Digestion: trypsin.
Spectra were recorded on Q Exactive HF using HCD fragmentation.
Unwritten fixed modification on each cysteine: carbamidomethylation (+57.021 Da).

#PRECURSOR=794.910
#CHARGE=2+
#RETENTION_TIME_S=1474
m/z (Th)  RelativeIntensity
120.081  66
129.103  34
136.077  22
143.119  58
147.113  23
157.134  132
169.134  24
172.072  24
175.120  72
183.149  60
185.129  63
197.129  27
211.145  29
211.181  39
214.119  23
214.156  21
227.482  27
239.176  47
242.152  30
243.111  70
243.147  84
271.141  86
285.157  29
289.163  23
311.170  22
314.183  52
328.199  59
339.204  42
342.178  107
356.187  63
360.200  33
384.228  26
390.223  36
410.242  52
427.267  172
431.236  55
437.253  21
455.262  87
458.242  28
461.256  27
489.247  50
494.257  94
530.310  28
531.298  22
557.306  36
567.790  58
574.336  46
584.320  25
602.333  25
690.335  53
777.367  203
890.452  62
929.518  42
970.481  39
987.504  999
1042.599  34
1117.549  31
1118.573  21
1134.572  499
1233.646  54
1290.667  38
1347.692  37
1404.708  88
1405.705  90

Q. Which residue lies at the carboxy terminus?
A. Arginine (R)

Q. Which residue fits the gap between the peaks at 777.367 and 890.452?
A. The peaks are 113.085 apart, matching leucine or isoleucine (L/I) with residue mass 113.084.

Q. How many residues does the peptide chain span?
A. A total of 16 residues.

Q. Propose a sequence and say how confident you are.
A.
1. ALGGGVFPISCVAANR (prob. 0.90)

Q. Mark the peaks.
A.
mz,ion
120.081,imm F
157.134,a2
172.072,int. GGG
175.120,y1
183.149,int. PI-CO
185.129,b2
211.145,int. PI
214.119,int. GGV
214.156,a3
242.152,b3
271.141,int. GGGV
285.157,int. LGGG
289.163,y2
360.200,y3
427.267,a6
431.236,y4
437.253,b6-H2O
455.262,b6
494.257,y9^2+
530.310,y5
567.790,y10^2+
574.336,a7
584.320,b7-H2O
602.333,b7
690.335,y6
777.367,y7
890.452,y8
970.481,y9-NH3
987.504,y9
1117.549,y10-NH3
1134.572,y10
1233.646,y11
1290.667,y12
1347.692,y13
1404.708,y14
1405.705,y14 iso1